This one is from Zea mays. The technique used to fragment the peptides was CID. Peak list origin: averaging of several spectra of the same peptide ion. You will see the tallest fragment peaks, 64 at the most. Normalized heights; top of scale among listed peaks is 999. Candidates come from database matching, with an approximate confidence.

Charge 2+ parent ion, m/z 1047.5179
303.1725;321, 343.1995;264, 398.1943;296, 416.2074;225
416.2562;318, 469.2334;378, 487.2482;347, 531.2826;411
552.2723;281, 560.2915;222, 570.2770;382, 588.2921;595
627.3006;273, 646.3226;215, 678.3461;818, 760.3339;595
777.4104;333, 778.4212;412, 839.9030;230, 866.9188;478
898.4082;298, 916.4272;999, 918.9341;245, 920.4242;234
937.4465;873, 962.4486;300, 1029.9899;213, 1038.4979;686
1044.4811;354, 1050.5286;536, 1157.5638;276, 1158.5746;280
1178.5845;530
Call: GLSSAATGDGVQLC[Carbamidomethyl]VFDLQR, firm, 99%
Chemical formula: C88H144N26O31S
Peak annotations:
916.43	b11
937.45	y7
678.35	y5
1038.50	prec-H2O++
588.29	b7
760.33	b9
1050.53	y8
1178.58	y9
866.92	y16-NH3++
531.28	y4
570.28	b7-H2O
469.23	b6-H2O
1044.48	b12
487.25	b6
777.41	y6
303.17	y2
416.26	y3
962.45	y18++
898.41	b11-H2O
398.19	b5-H2O
1158.57	b13 isotope
1157.56	b13
627.30	b8-H2O
918.93	y17++
920.42	y7-NH3
839.90	y15++
416.21	b5
560.29	a7